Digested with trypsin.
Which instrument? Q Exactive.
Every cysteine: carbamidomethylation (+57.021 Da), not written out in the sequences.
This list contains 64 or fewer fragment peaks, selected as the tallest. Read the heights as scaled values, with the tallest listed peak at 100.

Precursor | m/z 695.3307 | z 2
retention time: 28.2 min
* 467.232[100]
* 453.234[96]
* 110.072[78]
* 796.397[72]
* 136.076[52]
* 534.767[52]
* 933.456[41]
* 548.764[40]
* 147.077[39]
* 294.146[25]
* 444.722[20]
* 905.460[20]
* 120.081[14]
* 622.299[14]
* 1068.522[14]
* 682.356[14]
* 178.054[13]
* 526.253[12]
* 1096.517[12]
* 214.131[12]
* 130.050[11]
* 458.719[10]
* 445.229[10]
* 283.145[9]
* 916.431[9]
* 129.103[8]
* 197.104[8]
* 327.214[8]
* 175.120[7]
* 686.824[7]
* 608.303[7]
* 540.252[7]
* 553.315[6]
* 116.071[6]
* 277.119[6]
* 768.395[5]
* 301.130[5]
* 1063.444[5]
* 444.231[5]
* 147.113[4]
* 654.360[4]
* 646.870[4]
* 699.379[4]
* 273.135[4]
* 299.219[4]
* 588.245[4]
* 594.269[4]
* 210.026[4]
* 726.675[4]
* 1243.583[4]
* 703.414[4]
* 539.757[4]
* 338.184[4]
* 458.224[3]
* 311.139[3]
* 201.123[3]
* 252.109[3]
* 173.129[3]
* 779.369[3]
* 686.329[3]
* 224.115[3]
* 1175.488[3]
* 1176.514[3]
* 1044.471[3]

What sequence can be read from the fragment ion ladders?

The precursor m/z of 695.3307 at charge 2+ translates to a neutral mass of 1388.647 Da.

y ions, from the C-terminus, starting at water plus a proton (19.018):
y1 147.077: +128.059 = Q
y2 294.146: +147.069 = F
y4 594.269: +300.123 = tentatively H + Y, or N + W, order unknown
y(n) 1063.444: +469.175 = unidentified residues
Interval from the last y ion to the full peptide (MH+): 326.21 = unidentified residues

b ions read from the N-terminal end; the starting point is a proton (1.007):
b2 214.131: +213.124 = tentatively G + R, or N + V, order unknown
b3 327.214: +113.083 = L/I
b5 553.315: +226.101 = tentatively E + P, order unknown
b6 682.356: +129.041 = E
b7 796.397: +114.041 = N
b8 933.456: +137.059 = H
b9 1096.517: +163.061 = Y
b10 1243.583: +147.066 = F
Gap between the last b ion and the whole peptide (MH+, less water): 128.06 = Q

Reading, N- to C-terminus: <gap 213.124>L<gap 226.101>ENHYFQ (unresolved stretches are given as masses). Each L may be isoleucine.

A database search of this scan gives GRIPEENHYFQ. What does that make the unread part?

GR accounts for the 213.124 gap (calc. 213.123).
PE accounts for the 226.101 gap (calc. 226.095).
Whole peptide: calculated 1388.647 Da, measured 1388.647.

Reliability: secure
Annotated peaks:
| m/z | ion |
|---|---|
| 467.232 | b8 2+ |
| 110.072 | Imm-H |
| 796.397 | b7 |
| 136.076 | Imm-Y |
| 933.456 | b8 |
| 548.764 | b9 2+ |
| 147.077 | y1 |
| 294.146 | y2 |
| 905.460 | a8 |
| 120.081 | Imm-F |
| 622.299 | b10 2+ |
| 1068.522 | a9 |
| 682.356 | b6 |
| 1096.517 | b9 |
| 214.131 | b2 |
| 130.050 | y1-NH3 |
| 458.719 | b8-NH3 2+ |
| 283.145 | int(YF-CO) |
| 916.431 | b8-NH3 |
| 197.104 | b2-NH3 |
| 327.214 | b3 |
| 686.824 | p-NH3 2+ |
| 540.252 | b9-NH3 2+ |
| 553.315 | b5 |
| 277.119 | y2-NH3 |
| 301.130 | int(HY) |
| 1063.444 | y8 |
| 654.360 | a6 |
| 273.135 | int(HY-CO) |
| 299.219 | a3 |
| 594.269 | y4 |
| 1243.583 | b10 |
| 539.757 | b9-H2O 2+ |
| 458.224 | b8-H2O 2+ |
| 311.139 | int(YF) |
| 252.109 | int(NH) |
| 779.369 | b7-NH3 |
| 686.329 | p-H2O 2+ |
| 224.115 | int(NH-CO) |